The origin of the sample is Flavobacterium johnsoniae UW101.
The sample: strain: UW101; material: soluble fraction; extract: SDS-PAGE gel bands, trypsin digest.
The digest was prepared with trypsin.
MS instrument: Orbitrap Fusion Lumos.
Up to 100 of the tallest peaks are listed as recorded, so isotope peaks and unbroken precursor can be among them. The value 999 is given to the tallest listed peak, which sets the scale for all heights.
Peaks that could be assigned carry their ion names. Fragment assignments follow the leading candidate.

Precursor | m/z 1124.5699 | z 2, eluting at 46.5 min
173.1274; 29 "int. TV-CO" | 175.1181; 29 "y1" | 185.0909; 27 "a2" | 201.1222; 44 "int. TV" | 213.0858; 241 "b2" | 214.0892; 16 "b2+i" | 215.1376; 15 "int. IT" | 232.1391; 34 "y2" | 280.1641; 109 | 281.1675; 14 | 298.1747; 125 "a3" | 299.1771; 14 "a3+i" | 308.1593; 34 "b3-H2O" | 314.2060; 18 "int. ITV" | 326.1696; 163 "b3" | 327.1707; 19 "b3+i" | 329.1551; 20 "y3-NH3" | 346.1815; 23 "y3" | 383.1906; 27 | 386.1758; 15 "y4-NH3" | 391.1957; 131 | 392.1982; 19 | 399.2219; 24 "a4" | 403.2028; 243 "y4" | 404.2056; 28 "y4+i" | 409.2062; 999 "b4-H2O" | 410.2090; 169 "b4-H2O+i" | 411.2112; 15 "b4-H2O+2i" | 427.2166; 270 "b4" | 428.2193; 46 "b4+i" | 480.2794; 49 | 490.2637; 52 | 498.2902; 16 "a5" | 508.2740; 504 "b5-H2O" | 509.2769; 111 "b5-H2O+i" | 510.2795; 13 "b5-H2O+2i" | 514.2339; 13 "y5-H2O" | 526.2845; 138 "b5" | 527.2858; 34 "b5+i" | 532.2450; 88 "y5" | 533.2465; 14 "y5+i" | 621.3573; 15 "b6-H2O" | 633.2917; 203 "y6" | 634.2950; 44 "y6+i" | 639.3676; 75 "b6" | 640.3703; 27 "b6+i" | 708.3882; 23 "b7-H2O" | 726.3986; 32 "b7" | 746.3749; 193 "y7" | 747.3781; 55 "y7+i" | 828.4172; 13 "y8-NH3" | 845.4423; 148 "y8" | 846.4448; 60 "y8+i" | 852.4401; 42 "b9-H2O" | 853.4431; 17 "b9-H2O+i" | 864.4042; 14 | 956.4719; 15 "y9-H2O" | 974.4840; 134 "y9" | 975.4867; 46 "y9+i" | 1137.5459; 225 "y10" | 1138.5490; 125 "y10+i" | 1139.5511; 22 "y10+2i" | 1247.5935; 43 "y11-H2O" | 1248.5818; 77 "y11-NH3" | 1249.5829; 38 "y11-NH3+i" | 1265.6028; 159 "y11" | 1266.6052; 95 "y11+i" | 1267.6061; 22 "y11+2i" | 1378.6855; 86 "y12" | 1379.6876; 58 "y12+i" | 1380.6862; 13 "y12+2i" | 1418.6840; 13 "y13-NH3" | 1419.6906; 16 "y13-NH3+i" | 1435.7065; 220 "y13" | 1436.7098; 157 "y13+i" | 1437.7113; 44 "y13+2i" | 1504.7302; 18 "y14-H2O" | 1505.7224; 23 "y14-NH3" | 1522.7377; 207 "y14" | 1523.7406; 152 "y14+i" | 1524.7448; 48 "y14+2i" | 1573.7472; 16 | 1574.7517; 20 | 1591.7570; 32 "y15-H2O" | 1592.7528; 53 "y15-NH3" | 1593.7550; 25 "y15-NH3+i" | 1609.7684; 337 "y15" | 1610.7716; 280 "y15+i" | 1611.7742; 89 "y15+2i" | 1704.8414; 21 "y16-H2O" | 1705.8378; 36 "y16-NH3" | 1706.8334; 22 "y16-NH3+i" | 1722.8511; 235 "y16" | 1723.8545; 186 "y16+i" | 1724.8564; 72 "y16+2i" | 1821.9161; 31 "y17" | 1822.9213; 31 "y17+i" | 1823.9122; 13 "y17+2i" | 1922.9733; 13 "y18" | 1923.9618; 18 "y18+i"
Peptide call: (+26.02)-EGITVLSSGLQYEVLTEGNGR
Est. probability: 90%
Runners-up: none
PTMs: an acetaldehyde adduct on the N-terminus | Precursor mass error: -5.8 ppm | Cleavages seen: 19 of 20 | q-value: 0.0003 | Source protein: Peptidyl-prolyl cis-trans isomerase (Fjoh_3911, A5FCZ3) | Protein positions: 98-118 | Order not shown by the fragments: E1-G2